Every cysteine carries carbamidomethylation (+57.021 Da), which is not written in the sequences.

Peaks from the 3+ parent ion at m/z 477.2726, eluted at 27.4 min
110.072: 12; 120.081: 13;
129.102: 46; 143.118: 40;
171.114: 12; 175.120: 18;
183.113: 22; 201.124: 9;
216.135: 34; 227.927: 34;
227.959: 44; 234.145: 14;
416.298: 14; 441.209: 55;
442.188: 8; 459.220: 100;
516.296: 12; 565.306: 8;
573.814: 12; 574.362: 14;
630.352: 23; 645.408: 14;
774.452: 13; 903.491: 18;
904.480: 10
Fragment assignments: y1 (175.120), y3 (416.298), y5 (574.362), y6 (645.408), y7 (774.452), y8 (903.491), y9++ (516.296), y10++ (573.814), y11++ (630.352), b2 (171.114), y10-NH3++ (565.306), a2 (143.118)
Best candidate: GILDKEEASAIKR
Match confidence: 0.99
Modifications: none; Calculated monoisotopic mass: 1428.7936 Da; Precursor mass error: +1.6 ppm; Order not fixed by the main ion series: G1-I2, S9-A10, I11-K12

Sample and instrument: Organisms in this study: Mus musculus and Heterocephalus glaber. The proteins were cleaved with trypsin. Data were collected with HCD fragmentation on Orbitrap Exploris 480.